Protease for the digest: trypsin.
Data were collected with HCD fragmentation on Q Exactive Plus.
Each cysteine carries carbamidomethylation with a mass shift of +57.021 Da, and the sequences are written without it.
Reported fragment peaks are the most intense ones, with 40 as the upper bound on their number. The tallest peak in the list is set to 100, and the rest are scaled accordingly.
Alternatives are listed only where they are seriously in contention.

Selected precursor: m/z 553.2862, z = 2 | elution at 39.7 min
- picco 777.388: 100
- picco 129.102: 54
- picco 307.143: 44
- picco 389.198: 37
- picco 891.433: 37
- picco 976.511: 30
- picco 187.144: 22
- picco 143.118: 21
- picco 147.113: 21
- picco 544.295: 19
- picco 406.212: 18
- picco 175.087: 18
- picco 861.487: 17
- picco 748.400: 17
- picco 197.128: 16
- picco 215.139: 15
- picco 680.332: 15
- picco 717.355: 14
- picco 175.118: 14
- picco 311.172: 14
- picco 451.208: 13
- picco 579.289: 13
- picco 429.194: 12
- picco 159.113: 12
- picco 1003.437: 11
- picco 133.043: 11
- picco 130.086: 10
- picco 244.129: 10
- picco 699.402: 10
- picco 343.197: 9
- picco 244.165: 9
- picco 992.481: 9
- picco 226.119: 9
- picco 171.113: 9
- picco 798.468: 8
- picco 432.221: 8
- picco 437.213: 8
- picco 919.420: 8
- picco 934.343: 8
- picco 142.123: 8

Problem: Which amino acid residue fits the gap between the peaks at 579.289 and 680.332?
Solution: With a residue mass of 101.048, threonine (T) matches the gap of 101.043.

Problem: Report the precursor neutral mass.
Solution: 1104.558 Da, found by subtracting 1.00728 from the m/z and multiplying the difference by 2.

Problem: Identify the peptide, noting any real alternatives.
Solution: LTNPTFQER
ID confidence: near certain

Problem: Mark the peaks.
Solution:
m/z 777.388: y6
m/z 389.198: y6++
m/z 891.433: y7
m/z 187.144: a2
m/z 197.128: b2-H2O
m/z 215.139: b2
m/z 680.332: y5
m/z 175.118: y1
m/z 311.172: b3-H2O
m/z 579.289: y4
m/z 992.481: y8
m/z 432.221: y3
m/z 437.213: y7-H2O++
Likely interfering peptide: KDLTQIVCK/2 at m/z 552.81, with y1 147.113, b2 244.129, y2 307.143, y3 406.212, b6 699.402, y6 748.400, b7 798.468, y7 861.487, y8 976.511